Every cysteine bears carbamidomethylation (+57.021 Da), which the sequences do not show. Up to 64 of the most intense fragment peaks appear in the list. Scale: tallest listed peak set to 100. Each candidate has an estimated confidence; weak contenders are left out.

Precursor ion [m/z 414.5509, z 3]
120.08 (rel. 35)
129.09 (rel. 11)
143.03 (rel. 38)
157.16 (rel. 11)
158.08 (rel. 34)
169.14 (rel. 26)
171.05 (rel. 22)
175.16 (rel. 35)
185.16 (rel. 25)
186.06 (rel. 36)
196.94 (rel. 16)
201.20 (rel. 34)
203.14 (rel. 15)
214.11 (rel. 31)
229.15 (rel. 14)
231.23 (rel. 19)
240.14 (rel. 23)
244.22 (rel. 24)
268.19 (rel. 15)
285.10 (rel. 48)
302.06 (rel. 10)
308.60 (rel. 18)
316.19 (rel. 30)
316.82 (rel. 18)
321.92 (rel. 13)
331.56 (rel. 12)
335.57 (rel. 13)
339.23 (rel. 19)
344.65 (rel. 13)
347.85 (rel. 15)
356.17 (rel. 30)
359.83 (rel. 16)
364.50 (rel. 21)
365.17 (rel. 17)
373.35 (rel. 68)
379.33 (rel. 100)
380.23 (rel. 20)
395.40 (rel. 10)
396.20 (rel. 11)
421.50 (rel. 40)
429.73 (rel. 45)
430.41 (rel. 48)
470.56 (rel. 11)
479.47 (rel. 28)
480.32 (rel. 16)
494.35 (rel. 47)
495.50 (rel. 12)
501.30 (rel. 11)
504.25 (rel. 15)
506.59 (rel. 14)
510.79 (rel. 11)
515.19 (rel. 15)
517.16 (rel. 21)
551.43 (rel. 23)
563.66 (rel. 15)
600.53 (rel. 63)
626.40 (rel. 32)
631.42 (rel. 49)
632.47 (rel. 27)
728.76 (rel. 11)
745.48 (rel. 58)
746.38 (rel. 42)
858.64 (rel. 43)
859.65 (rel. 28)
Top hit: VNAVINHDGFR (confident)
Modified residues: none; Elemental formula: C54H84N18O16; Monoisotopic mass: 1240.6313 Da; Error: -0.3 ppm; Bond coverage: 8 of 10; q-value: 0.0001; Order not fixed by the main ion series: V1-N2, G9-F10
Ion assignments: 379.33 -> y3, 373.35 -> y6²⁺, 745.48 -> y6, 631.42 -> y5, 285.10 -> b3, 494.35 -> y4, 429.73 -> y7²⁺, 858.64 -> y7, 186.06 -> a2, 175.16 -> y1, 120.08 -> imm(F), 214.11 -> b2, 316.19 -> y5²⁺, 859.65 -> y7 iso1, 479.47 -> y8²⁺ or b5-H2O, 380.23 -> y3 iso1, 515.19 -> y9²⁺, 268.19 -> b3-NH3, 495.50 -> y4 iso1, 157.16 -> y1-H2O

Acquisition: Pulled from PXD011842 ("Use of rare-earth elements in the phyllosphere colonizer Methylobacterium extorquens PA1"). The biological material was derived from Methylorubrum extorquens PA1. Conditions of this sample: strain: PA1; material: bacterial cells. The digestion used trypsin. MS instrument: Orbitrap Fusion | fragmentation: HCD. Expect fragment mass errors of up to 0.5 m/z.